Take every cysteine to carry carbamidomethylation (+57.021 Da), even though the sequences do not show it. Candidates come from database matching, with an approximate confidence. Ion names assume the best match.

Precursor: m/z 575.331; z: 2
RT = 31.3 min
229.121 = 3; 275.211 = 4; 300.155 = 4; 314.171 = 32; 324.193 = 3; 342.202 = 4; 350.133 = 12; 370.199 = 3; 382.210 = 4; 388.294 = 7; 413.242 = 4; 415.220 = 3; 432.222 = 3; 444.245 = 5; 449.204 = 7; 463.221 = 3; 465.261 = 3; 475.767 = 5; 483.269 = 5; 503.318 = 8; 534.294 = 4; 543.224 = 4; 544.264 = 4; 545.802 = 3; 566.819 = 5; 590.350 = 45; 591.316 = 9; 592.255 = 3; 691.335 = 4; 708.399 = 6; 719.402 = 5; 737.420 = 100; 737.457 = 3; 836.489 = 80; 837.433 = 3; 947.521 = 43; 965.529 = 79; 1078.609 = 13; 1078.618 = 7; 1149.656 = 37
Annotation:
  275.211 y2
  388.294 y3
  503.318 y4
  590.350 y5
  737.420 y6
  836.489 y7
  965.529 y8
  483.269 y8^2
  1078.618 y9
  314.171 b3
  413.242 b4
  719.402 y6-H2O
  947.521 y8-H2O
  566.819 precursor-NH3^2
  1149.656 precursor
  324.193 int LEV-H2O
  342.202 int LEV
  350.133 int FSD
  444.245 int SDLK
  449.204 int VFSD
  463.221 int EVFS
Interpretation: ALEVFSDLKK
ID confidence: almost certain, 99%
Elemental formula: C53H88N12O16 | Matched intensity: 86% | Protein match: 2-dehydro-3-deoxyphosphooctonate aldolase (kdsA, Q57D06) | Protein positions: 79-88 | Stretches of unproven order: none

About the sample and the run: The sample under study is from Brucella abortus. The sample: material: cell lysate; extract: Strep-tag affinity pull-down of MpcA (MagStrep XT beads). The digest was prepared with trypsin. The spectra were recorded on timsTOF Pro.